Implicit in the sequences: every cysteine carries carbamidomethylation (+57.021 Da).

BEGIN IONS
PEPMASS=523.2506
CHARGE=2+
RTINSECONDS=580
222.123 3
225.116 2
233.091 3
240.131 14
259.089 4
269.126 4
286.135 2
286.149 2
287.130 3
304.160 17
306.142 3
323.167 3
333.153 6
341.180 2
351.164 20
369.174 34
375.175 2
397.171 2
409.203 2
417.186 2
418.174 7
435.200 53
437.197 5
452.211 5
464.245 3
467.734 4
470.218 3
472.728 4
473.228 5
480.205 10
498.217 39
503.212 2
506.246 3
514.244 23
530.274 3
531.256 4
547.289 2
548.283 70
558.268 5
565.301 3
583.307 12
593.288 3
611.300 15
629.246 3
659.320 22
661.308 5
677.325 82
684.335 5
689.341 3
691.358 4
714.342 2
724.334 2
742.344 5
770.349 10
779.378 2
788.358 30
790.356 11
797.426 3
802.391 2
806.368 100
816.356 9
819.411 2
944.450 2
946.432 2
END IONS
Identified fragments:
* 222.123 = b2-H2O
* 240.131 = b2
* 259.089 = int. EE
* 286.149 = y2-H2O
* 287.130 = y2-NH3
* 304.160 = y2
* 341.180 = a3
* 351.164 = b3-H2O
* 369.174 = b3
* 417.186 = y3-H2O
* 418.174 = y3-NH3
* 435.200 = y3
* 467.734 = y7++
* 470.218 = a4
* 480.205 = b4-H2O
* 498.217 = b4
* 503.212 = int. EELM
* 514.244 = parent-H2O++
* 530.274 = y4-H2O
* 531.256 = y4-NH3
* 548.283 = y4
* 583.307 = a5
* 593.288 = b5-H2O
* 611.300 = b5
* 659.320 = y5-H2O
* 677.325 = y5
* 714.342 = a6
* 724.334 = b6-H2O
* 742.344 = b6
* 788.358 = y6-H2O
* 806.368 = y6
Best candidate: (-18.01)-EKEELMER
Chance of being right: 90%
Competing matches: nothing close
Molecular formula: C43H72N12O16S; Calculated mass: 1044.4910 Da; Error: -4.2 ppm; Backbone bonds with an ion: 6 of 7; Neutral mass: 1044.487 Da

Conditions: Sample organism: Homo sapiens. Experimental condition: material: esophagogastric junction tissue. For digestion, trypsin was used. Spectrometer: autoflex.